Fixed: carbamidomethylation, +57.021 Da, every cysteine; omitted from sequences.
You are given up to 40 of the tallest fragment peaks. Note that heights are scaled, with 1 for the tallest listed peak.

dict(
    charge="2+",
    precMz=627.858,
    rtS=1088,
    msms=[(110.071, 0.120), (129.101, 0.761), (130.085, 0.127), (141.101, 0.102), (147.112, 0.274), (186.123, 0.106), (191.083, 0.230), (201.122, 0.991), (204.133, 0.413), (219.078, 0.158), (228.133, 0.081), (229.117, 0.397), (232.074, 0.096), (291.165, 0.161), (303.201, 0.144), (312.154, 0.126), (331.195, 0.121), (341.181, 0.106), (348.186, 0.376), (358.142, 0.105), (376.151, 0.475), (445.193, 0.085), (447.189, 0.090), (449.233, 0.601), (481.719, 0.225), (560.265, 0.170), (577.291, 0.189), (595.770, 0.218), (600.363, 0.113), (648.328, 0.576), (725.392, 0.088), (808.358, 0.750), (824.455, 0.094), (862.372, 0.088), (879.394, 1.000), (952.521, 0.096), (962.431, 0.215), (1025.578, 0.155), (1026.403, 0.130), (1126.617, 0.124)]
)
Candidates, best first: {"KTGPAAAQVQVGK": 0.90}
Molecular formula: C54H95N17O17
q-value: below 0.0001
Protein match: Treacle protein (TCOF1, Q13428)
Protein positions: 458-470
Measured neutral mass: 1253.701 Da
Annotated peaks: 129.10 -> y1-H2O; 130.09 -> y1-NH3; 147.11 -> y1; 186.12 -> y2-H2O; 204.13 -> y2; 303.20 -> y3; 725.39 -> b8; 824.46 -> b9; 952.52 -> b10; 1025.58 -> y11; 1126.62 -> y12

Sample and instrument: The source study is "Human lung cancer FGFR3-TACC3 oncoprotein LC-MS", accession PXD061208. The biological material was derived from Homo sapiens. Sample details: strain: A549; material: cell lysate immunoprecipitate; extract: anti-FLAG immunoprecipitation. Digestion enzyme: trypsin. Fragmentation: HCD; instrument: Orbitrap Exploris 480.